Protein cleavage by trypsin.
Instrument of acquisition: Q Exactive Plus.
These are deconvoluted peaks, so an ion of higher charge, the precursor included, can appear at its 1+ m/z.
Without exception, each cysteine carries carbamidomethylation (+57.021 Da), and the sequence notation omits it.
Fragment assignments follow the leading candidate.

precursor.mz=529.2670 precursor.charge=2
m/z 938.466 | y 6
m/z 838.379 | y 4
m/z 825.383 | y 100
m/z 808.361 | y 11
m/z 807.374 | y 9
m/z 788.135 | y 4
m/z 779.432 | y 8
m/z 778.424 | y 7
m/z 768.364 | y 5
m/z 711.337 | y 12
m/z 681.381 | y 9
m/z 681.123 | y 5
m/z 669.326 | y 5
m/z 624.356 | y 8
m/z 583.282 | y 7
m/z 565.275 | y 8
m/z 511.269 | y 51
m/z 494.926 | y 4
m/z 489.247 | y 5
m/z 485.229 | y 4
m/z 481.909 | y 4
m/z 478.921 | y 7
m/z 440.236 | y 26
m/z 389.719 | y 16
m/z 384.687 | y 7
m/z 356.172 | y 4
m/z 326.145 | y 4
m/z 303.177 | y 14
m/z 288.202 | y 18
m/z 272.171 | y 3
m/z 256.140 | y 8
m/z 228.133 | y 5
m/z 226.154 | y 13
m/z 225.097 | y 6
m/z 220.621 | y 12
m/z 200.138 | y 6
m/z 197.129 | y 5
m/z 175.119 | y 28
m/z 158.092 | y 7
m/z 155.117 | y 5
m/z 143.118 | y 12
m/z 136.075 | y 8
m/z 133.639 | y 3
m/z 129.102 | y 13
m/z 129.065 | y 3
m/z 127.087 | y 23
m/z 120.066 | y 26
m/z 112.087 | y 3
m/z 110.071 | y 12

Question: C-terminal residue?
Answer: It is threonine (T).

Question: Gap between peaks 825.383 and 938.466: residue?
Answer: A residue mass of 113.084, that of leucine or isoleucine (L/I), matches the observed gap of 113.083.

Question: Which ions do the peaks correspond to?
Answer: y1 (120.066); b2 (225.097); b3 (326.145); b6 (583.282); b7 (711.337); b7^2+ (356.172); b8 (768.364); b8^2+ (384.687); b9 (825.383); b10 (938.466); b6-H2O (565.275); b9-H2O (807.374); b9-NH3 (808.361); int(GGI) (228.133); Imm-H (110.071)

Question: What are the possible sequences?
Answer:
1. SHTVSAQGGIT 0.99

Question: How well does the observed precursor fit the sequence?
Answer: The m/z should be 529.2673 in theory, so the error is -0.5 ppm.

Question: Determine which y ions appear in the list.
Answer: y1.